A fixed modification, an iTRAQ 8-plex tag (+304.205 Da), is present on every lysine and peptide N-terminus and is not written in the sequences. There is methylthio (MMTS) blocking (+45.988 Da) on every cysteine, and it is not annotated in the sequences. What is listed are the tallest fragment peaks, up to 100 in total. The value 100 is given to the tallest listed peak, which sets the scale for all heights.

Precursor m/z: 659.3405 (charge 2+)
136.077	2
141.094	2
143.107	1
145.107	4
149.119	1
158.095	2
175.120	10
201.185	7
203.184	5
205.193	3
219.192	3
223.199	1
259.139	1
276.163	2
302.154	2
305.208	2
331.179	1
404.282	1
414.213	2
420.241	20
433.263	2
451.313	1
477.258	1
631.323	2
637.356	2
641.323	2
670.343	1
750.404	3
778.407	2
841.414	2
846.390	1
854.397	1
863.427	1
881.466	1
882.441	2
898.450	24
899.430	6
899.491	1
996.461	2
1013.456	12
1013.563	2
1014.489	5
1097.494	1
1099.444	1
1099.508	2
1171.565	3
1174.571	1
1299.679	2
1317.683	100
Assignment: DGPGFYTTR (99%)
PTMs: only the fixed ones; Formula: C52[13C]7H88N15[15N]O18; Theoretical neutral mass: 1316.6668 Da; Explained intensity: 27%; Backbone bonds with an ion: 6 of 8; From protein: Trifunctional enzyme subunit alpha, mitochondrial (HADHA, P40939)
Interpreted peaks:
175.12 → y1
276.16 → y2
841.41 → y7
898.45 → y8
420.24 → b1
477.26 → b2
631.32 → b4
778.41 → b5
158.10 → y1-NH3
259.14 → y2-NH3
750.40 → a5
136.08 → immonium Y

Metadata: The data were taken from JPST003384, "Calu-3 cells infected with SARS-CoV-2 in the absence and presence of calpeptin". The sample is from Homo sapiens. Proteins were digested with trypsin. For these measurements the instrument was TripleTOF 5600.